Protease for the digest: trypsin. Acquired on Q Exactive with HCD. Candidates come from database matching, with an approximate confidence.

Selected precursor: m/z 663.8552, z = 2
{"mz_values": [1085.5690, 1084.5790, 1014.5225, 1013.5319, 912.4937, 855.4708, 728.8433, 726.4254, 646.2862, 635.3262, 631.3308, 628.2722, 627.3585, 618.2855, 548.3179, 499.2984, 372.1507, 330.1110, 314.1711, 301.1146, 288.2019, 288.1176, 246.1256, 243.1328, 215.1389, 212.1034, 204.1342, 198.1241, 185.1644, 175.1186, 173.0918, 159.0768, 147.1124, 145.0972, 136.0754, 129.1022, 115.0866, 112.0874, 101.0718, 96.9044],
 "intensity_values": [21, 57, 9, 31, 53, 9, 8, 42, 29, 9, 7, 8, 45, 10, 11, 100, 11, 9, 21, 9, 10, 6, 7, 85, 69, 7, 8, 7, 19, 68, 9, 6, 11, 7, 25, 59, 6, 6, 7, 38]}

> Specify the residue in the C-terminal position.
R (arginine).

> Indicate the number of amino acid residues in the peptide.
The peptide has 12 residues.

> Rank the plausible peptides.
IEATGEVQPVQR
Confidence: high

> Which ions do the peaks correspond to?
Imm-Q at 101.0718 | Imm-R-NH3 at 112.0874 | internal AT-CO at 145.0972 | internal TG at 159.0768 | internal AT at 173.0918 | y1 at 175.1186 | a2 at 215.1389 | b2 at 243.1328 | internal TGE at 288.1176 | b3 at 314.1711 | y4 at 499.2984 | y5 at 627.3585 | y6 at 726.4254 | y7 at 855.4708 | y8 at 912.4937 | y9 at 1013.5319 | y10 at 1084.5790

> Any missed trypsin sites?
No missed sites.

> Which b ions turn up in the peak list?
b2 and b3.

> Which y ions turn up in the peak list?
y1, y4, y5, y6, y7, y8, y9 and y10.

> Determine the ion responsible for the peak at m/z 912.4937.
The peak at m/z 912.4937 is assigned to y8, which represents the last 8 residues (GEVQPVQR), charge 1+.